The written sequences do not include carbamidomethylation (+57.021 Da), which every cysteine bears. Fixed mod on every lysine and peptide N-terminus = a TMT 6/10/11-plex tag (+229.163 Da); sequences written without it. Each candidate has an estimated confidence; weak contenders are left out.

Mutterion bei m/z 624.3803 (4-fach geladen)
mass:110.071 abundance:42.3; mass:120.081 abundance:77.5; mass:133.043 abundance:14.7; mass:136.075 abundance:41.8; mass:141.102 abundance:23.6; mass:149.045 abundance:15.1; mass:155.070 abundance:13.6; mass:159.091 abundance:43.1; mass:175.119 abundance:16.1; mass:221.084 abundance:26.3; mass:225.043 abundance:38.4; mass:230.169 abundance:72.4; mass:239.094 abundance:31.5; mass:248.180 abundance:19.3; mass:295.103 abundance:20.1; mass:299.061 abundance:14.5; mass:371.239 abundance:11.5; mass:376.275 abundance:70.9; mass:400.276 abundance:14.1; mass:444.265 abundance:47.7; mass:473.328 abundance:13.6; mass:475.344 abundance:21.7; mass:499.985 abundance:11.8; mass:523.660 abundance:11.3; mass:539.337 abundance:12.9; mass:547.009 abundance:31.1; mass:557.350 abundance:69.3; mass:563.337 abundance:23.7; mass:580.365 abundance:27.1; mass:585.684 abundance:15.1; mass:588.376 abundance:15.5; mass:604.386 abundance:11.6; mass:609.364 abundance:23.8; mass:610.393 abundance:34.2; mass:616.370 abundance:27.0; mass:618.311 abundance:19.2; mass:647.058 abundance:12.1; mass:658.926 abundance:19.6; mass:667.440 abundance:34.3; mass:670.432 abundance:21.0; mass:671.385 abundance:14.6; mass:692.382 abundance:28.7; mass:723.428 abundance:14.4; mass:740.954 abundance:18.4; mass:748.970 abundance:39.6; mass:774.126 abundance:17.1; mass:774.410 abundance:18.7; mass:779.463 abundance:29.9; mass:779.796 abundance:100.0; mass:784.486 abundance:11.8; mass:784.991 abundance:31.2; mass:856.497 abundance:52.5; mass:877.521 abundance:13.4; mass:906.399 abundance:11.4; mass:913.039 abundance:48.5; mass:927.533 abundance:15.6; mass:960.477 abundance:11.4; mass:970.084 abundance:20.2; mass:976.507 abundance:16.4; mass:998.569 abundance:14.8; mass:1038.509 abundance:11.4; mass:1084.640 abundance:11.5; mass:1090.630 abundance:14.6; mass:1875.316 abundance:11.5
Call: VDIIADAAYSIFKRPK
Reliability: 0.99
Theoretical neutral mass: 2493.4928 Da; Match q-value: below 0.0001; Protein: Hydroxysteroid dehydrogenase-like protein 2 (Hsdl2, Q2TPA8); Residues: 221-236; Organism: Mus musculus; Neutral mass: 2493.492 Da
What each peak is:
mass:110.071 abundance:42.3 ion:?; mass:120.081 abundance:77.5 ion:Imm-F; mass:133.043 abundance:14.7 ion:?; mass:136.075 abundance:41.8 ion:Imm-Y; mass:141.102 abundance:23.6 ion:?; mass:149.045 abundance:15.1 ion:?; mass:155.070 abundance:13.6 ion:?; mass:159.091 abundance:43.1 ion:?; mass:175.119 abundance:16.1 ion:?; mass:221.084 abundance:26.3 ion:?; mass:225.043 abundance:38.4 ion:?; mass:230.169 abundance:72.4 ion:intact tag; mass:239.094 abundance:31.5 ion:?; mass:248.180 abundance:19.3 ion:?; mass:295.103 abundance:20.1 ion:?; mass:299.061 abundance:14.5 ion:?; mass:371.239 abundance:11.5 ion:?; mass:376.275 abundance:70.9 ion:y1; mass:400.276 abundance:14.1 ion:?; mass:444.265 abundance:47.7 ion:b2; mass:473.328 abundance:13.6 ion:y2; mass:475.344 abundance:21.7 ion:?; mass:499.985 abundance:11.8 ion:?; mass:523.660 abundance:11.3 ion:?; mass:539.337 abundance:12.9 ion:b3-H2O; mass:547.009 abundance:31.1 ion:y10³⁺; mass:557.350 abundance:69.3 ion:b3; mass:563.337 abundance:23.7 ion:?; mass:580.365 abundance:27.1 ion:?; mass:585.684 abundance:15.1 ion:?; mass:588.376 abundance:15.5 ion:?; mass:604.386 abundance:11.6 ion:?; mass:609.364 abundance:23.8 ion:?; mass:610.393 abundance:34.2 ion:?; mass:616.370 abundance:27.0 ion:?; mass:618.311 abundance:19.2 ion:?; mass:647.058 abundance:12.1 ion:?; mass:658.926 abundance:19.6 ion:y7-NH3²⁺; mass:667.440 abundance:34.3 ion:y7²⁺; mass:670.432 abundance:21.0 ion:b4; mass:671.385 abundance:14.6 ion:?; mass:692.382 abundance:28.7 ion:?; mass:723.428 abundance:14.4 ion:?; mass:740.954 abundance:18.4 ion:?; mass:748.970 abundance:39.6 ion:y8²⁺; mass:774.126 abundance:17.1 ion:?; mass:774.410 abundance:18.7 ion:?; mass:779.463 abundance:29.9 ion:?; mass:779.796 abundance:100.0 ion:?; mass:784.486 abundance:11.8 ion:y9²⁺; mass:784.991 abundance:31.2 ion:?; mass:856.497 abundance:52.5 ion:b6; mass:877.521 abundance:13.4 ion:y11²⁺; mass:906.399 abundance:11.4 ion:?; mass:913.039 abundance:48.5 ion:y12²⁺; mass:927.533 abundance:15.6 ion:b7; mass:960.477 abundance:11.4 ion:?; mass:970.084 abundance:20.2 ion:?; mass:976.507 abundance:16.4 ion:?; mass:998.569 abundance:14.8 ion:b8; mass:1038.509 abundance:11.4 ion:?; mass:1084.640 abundance:11.5 ion:?; mass:1090.630 abundance:14.6 ion:?; mass:1875.316 abundance:11.5 ion:?

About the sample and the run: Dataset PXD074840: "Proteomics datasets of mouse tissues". Taxonomy: Mus musculus. The sample: strain: C57BL/6N; sex: male and female mixed in TMT set. Proteins were cut into peptides with trypsin. Fragment spectra were generated by HCD and measured on Orbitrap Exploris 240.